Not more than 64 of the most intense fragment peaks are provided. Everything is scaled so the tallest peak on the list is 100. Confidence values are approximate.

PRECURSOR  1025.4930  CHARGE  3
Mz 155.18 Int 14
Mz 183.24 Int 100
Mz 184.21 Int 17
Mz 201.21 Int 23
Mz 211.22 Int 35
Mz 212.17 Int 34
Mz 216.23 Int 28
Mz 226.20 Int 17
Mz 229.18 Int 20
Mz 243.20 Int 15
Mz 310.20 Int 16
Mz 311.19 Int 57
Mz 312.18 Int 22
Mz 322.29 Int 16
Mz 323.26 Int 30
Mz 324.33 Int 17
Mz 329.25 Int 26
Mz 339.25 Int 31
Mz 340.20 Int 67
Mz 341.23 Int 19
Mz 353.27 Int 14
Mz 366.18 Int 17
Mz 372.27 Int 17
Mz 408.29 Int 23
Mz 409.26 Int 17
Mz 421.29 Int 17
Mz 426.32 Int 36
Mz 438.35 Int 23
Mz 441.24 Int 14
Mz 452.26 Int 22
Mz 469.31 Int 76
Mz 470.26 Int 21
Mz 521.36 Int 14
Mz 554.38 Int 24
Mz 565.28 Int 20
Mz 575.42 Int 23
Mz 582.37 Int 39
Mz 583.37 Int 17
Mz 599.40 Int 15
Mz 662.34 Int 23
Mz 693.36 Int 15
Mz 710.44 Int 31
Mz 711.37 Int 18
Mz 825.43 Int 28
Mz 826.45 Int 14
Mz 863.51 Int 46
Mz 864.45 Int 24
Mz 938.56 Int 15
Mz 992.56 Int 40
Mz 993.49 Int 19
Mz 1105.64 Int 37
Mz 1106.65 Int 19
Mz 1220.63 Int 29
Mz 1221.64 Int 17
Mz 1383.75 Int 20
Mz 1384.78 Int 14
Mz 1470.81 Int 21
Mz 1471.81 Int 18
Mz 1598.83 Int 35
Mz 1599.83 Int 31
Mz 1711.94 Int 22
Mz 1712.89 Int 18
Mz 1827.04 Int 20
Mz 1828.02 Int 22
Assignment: ISQPIPNQELQN[Deamidated]LGASYDIESNSHQYK (45%); or ISQPIPN[Deamidated]QELQNLGASYDIESNSHQYK (30%); or ISQPIPNQ[Deamidated]ELQNLGASYDIESNSHQYK (5%); or ISQPIPNQELQ[Deamidated]NLGASYDIESNSHQYK (5%); or none of these (15%)
The peaks do not settle the modification site.
Protein match: Hexamerin 110 (Hex110, A0A7M6UMR7)
Residues: 43-69
Species: Apis mellifera
Measured neutral mass: 3073.457 Da
Annotation for the leading candidate: 310.20 y2, 438.35 y3, 575.42 y4, 662.34 y5, 863.51 y7, 992.56 y8, 1105.64 y9, 1220.63 y10, 1383.75 y11, 1470.81 y12, 1598.83 y14, 1711.94 y15, 201.21 b2, 329.25 b3, 426.32 b4, 421.29 y3-NH3, 183.24 b2-H2O, 311.19 b3-H2O, 408.29 b4-H2O, 521.36 b5-H2O, 1827.04 y16 or a17, 864.45 y7 M+1, 993.49 y8 M+1, 1221.64 y10 M+1, 1384.78 y11 M+1, 1471.81 y12 M+1, 1599.83 y14 M+1, 1712.89 y15 M+1

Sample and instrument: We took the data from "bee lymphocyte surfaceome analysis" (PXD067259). organism=Apis mellifera. Recorded for this sample: material: hemocytes; extract: cell-surface tryptic shaving peptides. Proteolysis: trypsin. The measurements used Orbitrap Exploris 240 as the mass spectrometer and HCD for fragmentation. Fragments were measured at unit resolution, so match them within 0.5 m/z.